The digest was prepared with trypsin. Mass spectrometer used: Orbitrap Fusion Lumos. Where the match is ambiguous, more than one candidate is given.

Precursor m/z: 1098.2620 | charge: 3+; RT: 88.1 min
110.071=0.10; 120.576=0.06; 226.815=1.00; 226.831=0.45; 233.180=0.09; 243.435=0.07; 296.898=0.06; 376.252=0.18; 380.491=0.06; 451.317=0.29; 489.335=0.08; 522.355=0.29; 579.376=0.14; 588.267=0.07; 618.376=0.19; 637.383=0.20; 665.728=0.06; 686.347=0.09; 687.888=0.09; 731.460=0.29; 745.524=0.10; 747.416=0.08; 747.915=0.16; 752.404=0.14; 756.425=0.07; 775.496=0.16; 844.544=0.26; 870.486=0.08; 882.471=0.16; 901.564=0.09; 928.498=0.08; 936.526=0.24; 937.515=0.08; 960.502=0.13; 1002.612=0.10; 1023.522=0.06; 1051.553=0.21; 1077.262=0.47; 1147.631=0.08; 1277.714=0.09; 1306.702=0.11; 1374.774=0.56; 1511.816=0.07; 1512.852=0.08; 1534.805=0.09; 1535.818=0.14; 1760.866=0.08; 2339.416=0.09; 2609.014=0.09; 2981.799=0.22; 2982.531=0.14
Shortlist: {"(+304.21)-AIELLGTM(+15.99)QGGYNIHPLIDALDDAK(+304.21)": 0.99}
Modified residues: a TMTpro tag on the N-terminus, oxidation on M8 and a TMTpro tag on K25 | Chemical formula: C134[13C]14H240N32[15N]4O45S | Calculated monoisotopic mass: 3291.7670 Da | Mass error: -0.9 ppm | Matched intensity: 45% | Backbone bonds with an ion: 16 of 24 | Measured neutral mass: 3291.764 Da | Order taken from the database: M8-Q9, G10-I14, P16-I18, A20-L21
Peak labels:
| m/z | ion |
|---|---|
| 451.317 | y1+ +K(+304.21) |
| 522.355 | y2+ +A |
| 637.383 | y3+ +D |
| 752.404 | y4+ +D |
| 936.526 | y6+ +AL |
| 1051.553 | y7+ +D |
| 1374.774 | y10+ +PLI |
| 687.888 | y10++ |
| 1511.816 | y11+ +H |
| 756.425 | y11++ |
| 376.252 | b1+ +(+304.21)-A |
| 489.335 | b2+ +I |
| 618.376 | b3+ +E |
| 731.460 | b4+ +L |
| 844.544 | b5+ +L |
| 901.564 | b6+ +G |
| 1002.612 | b7+ +T |
| 1277.714 | b9+ +M(+15.99)Q |
| 747.416 | y11-H2O++ |
| 747.915 | y11-NH3++ |
| 110.071 | H immonium |
Probable co-eluting peptide: (+304.21)-YSMPVPMMNIINGGEHADNNVDIQEFM(+15.99)IQPVGAK(+304.21), charge 4, m/z 1096.80; its peaks: y3+ 579.376, b3+ 686.347, y5+ 775.496, b5+ 882.471